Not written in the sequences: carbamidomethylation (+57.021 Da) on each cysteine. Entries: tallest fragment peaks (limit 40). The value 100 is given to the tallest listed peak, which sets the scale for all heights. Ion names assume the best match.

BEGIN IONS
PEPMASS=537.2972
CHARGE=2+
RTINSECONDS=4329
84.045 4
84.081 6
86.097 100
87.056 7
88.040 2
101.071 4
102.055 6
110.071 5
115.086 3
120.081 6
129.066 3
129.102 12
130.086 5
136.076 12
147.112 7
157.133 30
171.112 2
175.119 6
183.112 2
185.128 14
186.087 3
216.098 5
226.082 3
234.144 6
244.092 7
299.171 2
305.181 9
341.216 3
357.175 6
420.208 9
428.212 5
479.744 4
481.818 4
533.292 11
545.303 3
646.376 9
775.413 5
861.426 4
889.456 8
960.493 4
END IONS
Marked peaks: E-H2O immonium (84.045), K-NH3 immonium (84.081), L/I immonium (86.097), N immonium (87.056), D immonium (88.040), E immonium (102.055), y1-H2O (129.102), y1-NH3 (130.086), y1 (147.112), a2 (157.133), b2 (185.128), internal AN (186.087), internal NE-CO (216.098), internal NE-H2O (226.082), y2 (234.144), internal NE (244.092), b3 (299.171), y3 (305.181), internal NEL (357.175), y4 (420.208), b4 (428.212), y5 (533.292), y6 (646.376), y7 (775.413), y8 (889.456), y9 (960.493)
Suggested sequence: LANELIDASK
Assignment confidence: 0.99
Modifications: none
Molecular formula: C46H80N12O17
Calculated monoisotopic mass: 1072.5764 Da
Mass error: +3.2 ppm
Cleavages seen: 9 of 9
Neutral mass: 1072.580 Da
Order taken from the database: none

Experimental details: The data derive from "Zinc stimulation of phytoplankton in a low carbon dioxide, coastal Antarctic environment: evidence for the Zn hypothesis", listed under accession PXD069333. Biomass on GFF filters; SDS extraction with 95 °C heating, reduction, alkylation, trypsin digestion; 2 µg injected on UltiMate 3000 RSLCnano with online two-dimensional active modulation, Orbitrap Fusion DDA, 240 min; some runs repeated with high AGC target. The sample: organism: marine phytoplankton community (marine metagenome); material: seawater particulate biomass on GFF filter; setting: coastal Antarctic surface ocean, shipboard incubation. Proteolytic enzyme: trypsin. What were the spectra measured on? Orbitrap Fusion.